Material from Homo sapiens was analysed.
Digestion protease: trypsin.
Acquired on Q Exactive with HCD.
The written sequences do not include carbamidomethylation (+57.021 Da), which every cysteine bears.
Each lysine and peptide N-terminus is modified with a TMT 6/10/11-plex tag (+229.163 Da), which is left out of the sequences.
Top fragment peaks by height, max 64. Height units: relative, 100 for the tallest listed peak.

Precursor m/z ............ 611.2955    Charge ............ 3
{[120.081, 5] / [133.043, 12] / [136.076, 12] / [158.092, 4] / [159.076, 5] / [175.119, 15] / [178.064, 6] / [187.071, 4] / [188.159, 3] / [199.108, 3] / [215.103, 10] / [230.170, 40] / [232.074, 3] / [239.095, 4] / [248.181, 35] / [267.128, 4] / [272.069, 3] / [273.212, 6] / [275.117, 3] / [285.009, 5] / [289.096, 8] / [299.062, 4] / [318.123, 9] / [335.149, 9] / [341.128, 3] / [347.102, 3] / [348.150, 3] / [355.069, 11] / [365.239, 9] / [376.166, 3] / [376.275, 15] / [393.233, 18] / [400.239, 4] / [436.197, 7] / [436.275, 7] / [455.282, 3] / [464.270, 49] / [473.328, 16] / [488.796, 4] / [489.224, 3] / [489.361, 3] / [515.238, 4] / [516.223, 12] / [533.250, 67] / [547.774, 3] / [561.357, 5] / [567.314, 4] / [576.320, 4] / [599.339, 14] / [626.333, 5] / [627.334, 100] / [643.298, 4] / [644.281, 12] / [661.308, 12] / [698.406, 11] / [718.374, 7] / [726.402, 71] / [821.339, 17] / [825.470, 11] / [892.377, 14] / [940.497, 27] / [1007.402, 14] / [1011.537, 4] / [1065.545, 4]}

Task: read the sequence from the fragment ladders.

The precursor has m/z 611.2955 and charge 3+, which gives a neutral mass of 1830.865 Da.

y series read C-terminus first; origin at water plus a proton (19.018):
y1 175.119: +156.101 = R
y2 335.149: +160.030 = C(+57.02)
y3 436.197: +101.048 = T
y4 533.250: +97.053 = P
y5 661.308: +128.058 = Q
y6 821.339: +160.031 = C(+57.02)
y7 892.377: +71.038 = A
y8 1007.402: +115.025 = D
What remains between the final y ion and the whole peptide (MH+)? 824.47 = residues not identified by this step

b series (read from the N-terminus; start 1.007, a proton):
b1 393.233: +392.226 = Y with the terminal +229.16
b2 464.270: +71.037 = A
b3 627.334: +163.064 = Y
b4 726.402: +99.068 = V
b5 825.470: +99.068 = V
b6 940.497: +115.027 = D
b7 1011.537: +71.040 = A

YAYVVDACQPTCR is the matched peptide, and its calculated mass is 1830.860 Da.

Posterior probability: 99%
Peak labels:
ion	m/z
b3	627.334
b4	726.402
y4	533.250
b2	464.270
intact tag	230.170
b6	940.497
b1	393.233
y6	821.339
y1	175.119
y8	1007.402
y7	892.377
a3	599.339
imm. C(cam)	133.043
y4-NH3	516.223
imm. Y	136.076
y5	661.308
y5-NH3	644.281
a4	698.406
b5	825.470
internal-VD	215.103
y2-NH3	318.123
a1	365.239
y2	335.149
internal-CQ	289.096
y3	436.197
a2	436.275
internal-DA-CO	159.076
y4-H2O	515.238
y5-H2O	643.298
y4 2+	267.128
b7	1011.537
internal-DA	187.071
y1-NH3	158.092
internal-PT	199.108
internal-DAC	347.102
internal-AC	232.074